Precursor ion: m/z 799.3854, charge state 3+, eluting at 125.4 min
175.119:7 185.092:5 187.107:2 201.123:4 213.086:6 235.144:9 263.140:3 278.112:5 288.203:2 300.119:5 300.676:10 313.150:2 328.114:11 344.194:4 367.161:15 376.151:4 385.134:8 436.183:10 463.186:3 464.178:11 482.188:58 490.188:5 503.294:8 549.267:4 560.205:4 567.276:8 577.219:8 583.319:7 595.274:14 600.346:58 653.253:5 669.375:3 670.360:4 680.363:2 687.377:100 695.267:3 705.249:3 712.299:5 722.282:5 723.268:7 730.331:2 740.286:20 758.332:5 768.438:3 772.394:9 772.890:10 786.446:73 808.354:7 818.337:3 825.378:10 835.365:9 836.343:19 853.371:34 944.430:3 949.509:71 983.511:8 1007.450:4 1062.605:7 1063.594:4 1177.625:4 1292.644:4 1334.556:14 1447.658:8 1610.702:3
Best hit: SPDYNYLPGPDDIYVSPSQIR
Match confidence: confident
Molecular formula: C108H158N26O36
Precursor mass error: +0.5 ppm
Explained intensity: 88%
Observed mass: 2395.134 Da
Fragment annotation: y1+ = 175.12 | b2+ = 185.09 | internal-VS = 187.11 | internal-PD = 213.09 | internal-YV-CO = 235.14 | internal-YV = 263.14 | internal-YN = 278.11 | y2+ = 288.20 | b3+ = 300.12 | y5++ = 300.68 | internal-PSQ = 313.15 | internal-PDD = 328.11 | y6++ = 344.19 | internal-PGPD = 367.16 | internal-PDY = 376.15 | internal-GPDD = 385.13 | b4+ = 463.19 | internal-PGPDD = 482.19 | y4+ = 503.29 | b5-NH3+ = 560.21 | b5+ = 577.22 | y5-NH3+ = 583.32 | internal-PGPDDI = 595.27 | y5+ = 600.35 | internal-PDYNY = 653.25 | y6-H2O+ = 669.38 | y6-NH3+ = 670.36 | y6+ = 687.38 | a6+ = 712.30 | b6-H2O+ = 722.28 | b6-NH3+ = 723.27 | b6+ = 740.29 | y7-H2O+ = 768.44 | y14++ = 772.39 | y14++ isotope = 772.89 | y7+ = 786.45 | a7+ = 825.38 | b7-H2O+ = 835.37 | b7-NH3+ = 836.34 | b7+ = 853.37 | y8+ = 949.51 | b9+ = 1007.45 | y9+ = 1062.61 | y10+ = 1177.63 | y11+ = 1292.64 | b12+ = 1334.56 | b14+ = 1610.70

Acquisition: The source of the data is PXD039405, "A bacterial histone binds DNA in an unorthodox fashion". Conditions of this sample: organism: Bdellovibrio bacteriovorus; material: cells; extract: whole cell extract; method: Q Exactive, HCD, 120 min gradient. Cleavage enzyme: trypsin. Which fragmentation method? HCD.